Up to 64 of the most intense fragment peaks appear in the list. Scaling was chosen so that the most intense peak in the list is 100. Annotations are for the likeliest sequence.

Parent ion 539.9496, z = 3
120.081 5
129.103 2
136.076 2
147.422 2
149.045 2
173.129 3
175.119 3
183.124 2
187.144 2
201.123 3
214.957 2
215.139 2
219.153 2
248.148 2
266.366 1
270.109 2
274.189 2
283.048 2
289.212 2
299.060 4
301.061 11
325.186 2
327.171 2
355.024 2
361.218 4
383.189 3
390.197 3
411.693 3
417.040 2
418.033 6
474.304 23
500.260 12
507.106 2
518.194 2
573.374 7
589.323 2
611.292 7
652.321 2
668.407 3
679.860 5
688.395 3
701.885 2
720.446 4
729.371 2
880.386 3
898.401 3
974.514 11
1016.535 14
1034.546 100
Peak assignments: y1 175.119, y2 274.189, y3 361.218, y4 474.304, y5 573.374, y6 720.446, b8 898.401, b5-H2O 611.292, b7-H2O^2 383.189, b8-H2O 880.386, internal-PGD 270.109, internal-SQRQ 500.260, immonium F 120.081
Ranking:
- ESQRQPGDFVLSVR (good, 90%)
Modified residues: none; Chemical formula: C69H112N22O23; Theoretical neutral mass: 1616.8271 Da; Precursor mass error: -0.1 ppm; Share of listed intensity explained: 27%; Bond coverage: 6 of 13; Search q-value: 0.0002; Residues whose order the peaks leave open: E1-D8

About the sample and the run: Species listed for the study: Spodoptera frugiperda and Trichoplusia ni. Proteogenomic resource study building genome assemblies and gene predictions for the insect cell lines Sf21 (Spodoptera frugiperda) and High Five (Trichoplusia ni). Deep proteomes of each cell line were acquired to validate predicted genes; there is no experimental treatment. The digestion used trypsin. Charge deconvolution was applied to those fragments whose charge was readable.